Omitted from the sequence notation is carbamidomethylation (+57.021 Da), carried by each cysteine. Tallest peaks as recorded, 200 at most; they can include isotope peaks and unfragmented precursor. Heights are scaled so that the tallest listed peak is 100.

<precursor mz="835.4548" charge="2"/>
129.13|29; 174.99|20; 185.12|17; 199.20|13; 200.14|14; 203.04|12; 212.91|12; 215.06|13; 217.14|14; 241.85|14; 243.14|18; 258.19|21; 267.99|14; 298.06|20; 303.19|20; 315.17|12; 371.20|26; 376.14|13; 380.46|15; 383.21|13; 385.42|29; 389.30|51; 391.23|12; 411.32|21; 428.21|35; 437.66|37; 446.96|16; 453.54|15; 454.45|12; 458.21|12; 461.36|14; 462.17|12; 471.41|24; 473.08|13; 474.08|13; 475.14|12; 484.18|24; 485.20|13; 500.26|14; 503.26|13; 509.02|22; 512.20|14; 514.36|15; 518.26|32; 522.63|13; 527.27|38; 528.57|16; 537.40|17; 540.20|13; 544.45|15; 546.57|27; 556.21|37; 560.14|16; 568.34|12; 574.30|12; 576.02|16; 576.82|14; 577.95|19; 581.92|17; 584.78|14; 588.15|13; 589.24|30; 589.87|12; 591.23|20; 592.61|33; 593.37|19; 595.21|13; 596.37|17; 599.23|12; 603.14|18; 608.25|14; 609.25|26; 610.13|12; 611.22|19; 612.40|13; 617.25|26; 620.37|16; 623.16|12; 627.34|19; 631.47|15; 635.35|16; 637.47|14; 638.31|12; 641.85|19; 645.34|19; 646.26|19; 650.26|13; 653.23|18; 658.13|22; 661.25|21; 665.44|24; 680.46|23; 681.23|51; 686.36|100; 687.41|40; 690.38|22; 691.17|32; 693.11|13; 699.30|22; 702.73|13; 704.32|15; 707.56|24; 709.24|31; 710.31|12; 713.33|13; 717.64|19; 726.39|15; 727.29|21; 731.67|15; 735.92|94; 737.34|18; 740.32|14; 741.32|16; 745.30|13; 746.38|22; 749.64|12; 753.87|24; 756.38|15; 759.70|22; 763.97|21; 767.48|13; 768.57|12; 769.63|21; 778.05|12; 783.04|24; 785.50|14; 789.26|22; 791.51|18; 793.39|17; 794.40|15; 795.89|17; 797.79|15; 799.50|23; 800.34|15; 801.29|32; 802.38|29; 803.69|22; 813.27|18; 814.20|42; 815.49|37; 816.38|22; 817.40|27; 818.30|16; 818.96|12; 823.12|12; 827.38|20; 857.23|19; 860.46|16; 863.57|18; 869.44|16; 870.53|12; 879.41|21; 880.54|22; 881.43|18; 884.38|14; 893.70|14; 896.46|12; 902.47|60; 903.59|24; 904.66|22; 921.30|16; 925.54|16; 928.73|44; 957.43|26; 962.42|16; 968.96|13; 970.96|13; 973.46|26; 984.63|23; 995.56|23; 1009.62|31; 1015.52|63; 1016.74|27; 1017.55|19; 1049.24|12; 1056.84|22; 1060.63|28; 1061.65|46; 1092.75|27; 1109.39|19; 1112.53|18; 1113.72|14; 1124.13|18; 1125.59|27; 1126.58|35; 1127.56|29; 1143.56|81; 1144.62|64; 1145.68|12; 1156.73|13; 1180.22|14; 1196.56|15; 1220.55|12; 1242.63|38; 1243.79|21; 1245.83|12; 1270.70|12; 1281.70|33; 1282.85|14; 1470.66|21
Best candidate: AKDLVQITDPAEIEK
Match confidence: 0.99
Chemical formula: C73H124N18O26; Matched intensity: 24%; Bond coverage: 11 of 14; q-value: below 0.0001; Protein: Glutamyl-tRNA(Gln) amidotransferase subunit B, chloroplastic/mitochondrial (GATB, Q9FV81); Species: Arabidopsis thaliana; Precursor neutral mass: 1668.895 Da; Order taken from the database: A1-K2, I13-K15
Assignments: y6 686.36, y13(2+) 735.92, y10 1143.56, y10 iso1 1144.62, y9 1015.52, y8 902.47, y3 389.30, y6 iso1 687.41, y11 1242.63, b5 527.27, b4 428.21, b12 1281.70, y4 518.26, y7 801.29, y5 589.24, y1-H2O 129.13, y3-H2O 371.20, y8 iso1 903.59, y11 iso1 1243.79, y13 1470.66, b3-NH3 298.06, a6 627.34, b8 869.44, y4-H2O 500.26, b12 iso1 1282.85, b2 200.14, b3 315.17

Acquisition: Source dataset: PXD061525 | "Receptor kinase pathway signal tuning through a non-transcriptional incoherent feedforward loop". The sample comes from Arabidopsis thaliana. Enzymatic digestion was performed using trypsin. The instrument was Orbitrap Fusion. Fragments were measured at unit resolution, so match them within 0.5 m/z.